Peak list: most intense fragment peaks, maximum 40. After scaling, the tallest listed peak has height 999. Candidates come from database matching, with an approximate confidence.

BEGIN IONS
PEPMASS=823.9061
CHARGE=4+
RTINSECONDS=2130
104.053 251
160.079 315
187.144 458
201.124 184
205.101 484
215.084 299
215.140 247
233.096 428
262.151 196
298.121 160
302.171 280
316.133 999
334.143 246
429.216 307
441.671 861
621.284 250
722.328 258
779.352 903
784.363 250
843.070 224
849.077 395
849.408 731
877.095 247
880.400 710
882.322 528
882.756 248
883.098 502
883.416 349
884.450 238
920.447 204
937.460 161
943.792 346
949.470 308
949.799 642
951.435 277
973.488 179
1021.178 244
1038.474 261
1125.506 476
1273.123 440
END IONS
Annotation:
  262.151 y2
  621.284 y5
  722.328 y6
  779.352 y7
  880.400 y8
  951.435 y9
  1038.474 y10
  1125.506 y11
  1273.123 y25++
  849.077 y25+++
  882.756 y26+++
  920.447 y27+++
  949.470 y28+++
  233.096 b2
  334.143 b3
  215.084 b2-H2O
  316.133 b3-H2O
  429.216 b4-H2O
  205.101 a2
  187.144 int. TI-CO
  201.124 int. IS
  215.140 int. TI
  302.171 int. TIS
  104.053 M immonium
  849.408 y25+++ isotope
  883.098 y26+++ isotope
  949.799 y28+++ isotope
Possible identities:
1) MTTISLTPSNSNTPLKHSASVSSATGTTEESR - probable
Formula: C134H226N40O54S; Calculated monoisotopic mass: 3291.5889 Da; Error: +1.9 ppm; Matched intensity: 73%; Protein match: DNA-binding protein RFX7 (RFX7, Q2KHR2); Residues: 475-506; Organism: Homo sapiens; Precursor neutral mass: 3291.595 Da

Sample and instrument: organism=Homo sapiens. Recorded for this sample: strain: HEK293T; medium: DMEM with 10% fetal calf serum and 2 mM glutamine; method: Q Exactive, HCD, label-free. Proteolytic enzyme: trypsin. Precursors were fragmented using HCD.